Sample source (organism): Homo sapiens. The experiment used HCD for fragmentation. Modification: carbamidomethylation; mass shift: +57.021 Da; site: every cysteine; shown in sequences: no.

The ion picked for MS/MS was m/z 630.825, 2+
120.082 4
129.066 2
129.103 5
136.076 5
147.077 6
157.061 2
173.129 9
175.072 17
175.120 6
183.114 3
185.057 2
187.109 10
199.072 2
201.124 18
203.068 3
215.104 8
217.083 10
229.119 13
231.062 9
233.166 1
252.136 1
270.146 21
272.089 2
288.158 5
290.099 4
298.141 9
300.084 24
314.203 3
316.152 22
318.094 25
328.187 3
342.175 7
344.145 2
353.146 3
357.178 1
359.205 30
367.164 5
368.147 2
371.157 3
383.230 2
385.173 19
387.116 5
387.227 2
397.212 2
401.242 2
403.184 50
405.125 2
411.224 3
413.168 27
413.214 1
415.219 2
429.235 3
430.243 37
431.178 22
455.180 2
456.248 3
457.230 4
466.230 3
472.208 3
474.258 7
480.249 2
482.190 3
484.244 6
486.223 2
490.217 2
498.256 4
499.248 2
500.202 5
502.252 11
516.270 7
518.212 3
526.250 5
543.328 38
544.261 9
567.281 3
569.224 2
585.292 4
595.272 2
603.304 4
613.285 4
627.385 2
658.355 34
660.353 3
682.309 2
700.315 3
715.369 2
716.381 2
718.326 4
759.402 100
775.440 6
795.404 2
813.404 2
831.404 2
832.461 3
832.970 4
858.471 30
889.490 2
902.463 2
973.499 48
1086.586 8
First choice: SSLDVTDIAPSR (almost certain, 99%)
Formula: C52H89N15O21 | Bond coverage: 9 of 11 | Protein: DNA repair protein XRCC4 (XRCC4, Q13426) | Order not shown by the fragments: P10-S11
Fragment ions:
147.08,a2
157.06,b2-H2O
173.13,internal SL-CO
175.07,b2
175.12,y1
183.11,internal SL-H2O
187.11,internal DV-CO
199.07,internal TD-H2O
201.12,internal SL
215.10,internal DV
217.08,internal TD
229.12,internal LD
270.15,b3-H2O
288.16,b3
298.14,internal SLD-H2O
316.15,internal SLD
328.19,internal LDV
342.18,y3-NH3
359.21,y3
385.17,b4-H2O
397.21,internal DIAP
403.18,b4
413.21,y4-NH3
415.22,internal SLDV
429.24,internal LDVT
430.24,y4
431.18,internal DVTD
474.26,a5
484.24,b5-H2O
502.25,b5
543.33,y5
585.29,b6-H2O
603.30,b6
658.36,y6
700.32,b7-H2O
718.33,b7
759.40,y7
813.40,b8-H2O
858.47,y8
973.50,y9
1086.59,y10